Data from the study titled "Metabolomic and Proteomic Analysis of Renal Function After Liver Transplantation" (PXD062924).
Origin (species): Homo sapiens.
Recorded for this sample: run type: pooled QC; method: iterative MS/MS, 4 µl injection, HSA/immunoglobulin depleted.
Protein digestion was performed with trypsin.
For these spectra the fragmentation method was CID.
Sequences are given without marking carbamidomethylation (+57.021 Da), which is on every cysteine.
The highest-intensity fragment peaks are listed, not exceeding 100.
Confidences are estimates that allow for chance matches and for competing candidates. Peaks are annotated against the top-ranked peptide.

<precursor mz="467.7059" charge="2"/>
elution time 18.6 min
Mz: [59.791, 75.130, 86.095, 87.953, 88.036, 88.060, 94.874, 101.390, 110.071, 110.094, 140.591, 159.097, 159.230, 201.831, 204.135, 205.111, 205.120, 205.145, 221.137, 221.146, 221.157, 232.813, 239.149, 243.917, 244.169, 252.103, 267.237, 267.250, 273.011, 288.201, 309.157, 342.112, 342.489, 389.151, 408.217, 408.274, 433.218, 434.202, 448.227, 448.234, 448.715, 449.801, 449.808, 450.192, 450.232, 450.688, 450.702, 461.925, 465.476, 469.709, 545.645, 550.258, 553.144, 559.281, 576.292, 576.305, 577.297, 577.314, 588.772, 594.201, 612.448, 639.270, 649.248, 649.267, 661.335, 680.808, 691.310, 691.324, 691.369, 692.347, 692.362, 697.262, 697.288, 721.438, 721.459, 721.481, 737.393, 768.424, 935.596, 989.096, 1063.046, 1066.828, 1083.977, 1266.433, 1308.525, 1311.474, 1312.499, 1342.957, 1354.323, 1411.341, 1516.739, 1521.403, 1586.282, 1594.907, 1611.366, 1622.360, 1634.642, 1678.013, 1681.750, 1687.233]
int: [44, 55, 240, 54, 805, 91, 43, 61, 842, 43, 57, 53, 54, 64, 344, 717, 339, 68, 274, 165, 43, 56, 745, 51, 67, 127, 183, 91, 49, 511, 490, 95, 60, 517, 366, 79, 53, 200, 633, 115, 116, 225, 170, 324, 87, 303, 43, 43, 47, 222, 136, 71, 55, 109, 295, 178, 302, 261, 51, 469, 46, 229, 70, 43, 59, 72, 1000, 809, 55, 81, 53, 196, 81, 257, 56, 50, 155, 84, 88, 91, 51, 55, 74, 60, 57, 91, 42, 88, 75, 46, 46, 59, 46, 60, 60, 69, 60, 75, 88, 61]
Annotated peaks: 288.201: y2 +IR, 448.234: y3 +C, 576.292: y4 +Q, 691.324: y5 +D, 86.095: immonium L/I
Candidate: DQDQCIR (0.60)
Measured neutral mass: 933.397 Da